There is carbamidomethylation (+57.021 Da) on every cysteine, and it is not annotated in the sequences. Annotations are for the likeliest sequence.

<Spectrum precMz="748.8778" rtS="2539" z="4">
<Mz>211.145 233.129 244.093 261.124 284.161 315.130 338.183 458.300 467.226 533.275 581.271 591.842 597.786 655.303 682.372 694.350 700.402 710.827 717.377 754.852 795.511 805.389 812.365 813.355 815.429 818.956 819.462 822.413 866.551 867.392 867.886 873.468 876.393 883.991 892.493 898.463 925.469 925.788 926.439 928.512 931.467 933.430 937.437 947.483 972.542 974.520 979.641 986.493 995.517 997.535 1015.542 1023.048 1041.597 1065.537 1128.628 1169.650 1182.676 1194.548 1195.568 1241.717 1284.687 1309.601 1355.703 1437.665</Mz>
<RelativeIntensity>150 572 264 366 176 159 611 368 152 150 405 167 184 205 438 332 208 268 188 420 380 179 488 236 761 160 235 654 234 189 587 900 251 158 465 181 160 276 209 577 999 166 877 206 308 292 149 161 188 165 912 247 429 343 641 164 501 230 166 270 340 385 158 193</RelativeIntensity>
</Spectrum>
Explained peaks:
m/z 338.183: y2
m/z 467.226: y3
m/z 581.271: y4
m/z 694.350: y5
m/z 822.413: y6
m/z 937.437: y7
m/z 1065.537: y8
m/z 533.275: y8²⁺
m/z 597.786: y9²⁺
m/z 1309.601: y10
m/z 655.303: y10²⁺
m/z 1437.665: y11
m/z 754.852: y12²⁺
m/z 812.365: y13²⁺
m/z 876.393: y14²⁺
m/z 931.467: y23³⁺
m/z 1015.542: b9
m/z 1128.628: b10
m/z 1241.717: b11
m/z 805.389: y6-NH3
m/z 710.827: y11-NH3²⁺
m/z 867.392: y14-H2O²⁺
m/z 867.886: y14-NH3²⁺
m/z 284.161: b3-H2O
m/z 997.535: b9-H2O
m/z 244.093: int. QD
m/z 315.130: int. QDA
Candidate sequences:
- SITVTRLEDLLQDAQDEKDQLNEYR	secure, 99%
Molecular formula: C126H206N36O48

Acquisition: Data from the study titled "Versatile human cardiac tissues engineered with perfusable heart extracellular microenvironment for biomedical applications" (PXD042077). Biological source: Sus scrofa domesticus. The sample: material: decellularized heart extracellular matrix hydrogel. Proteolytic enzyme: trypsin. Data were collected with HCD fragmentation on Q Exactive HF.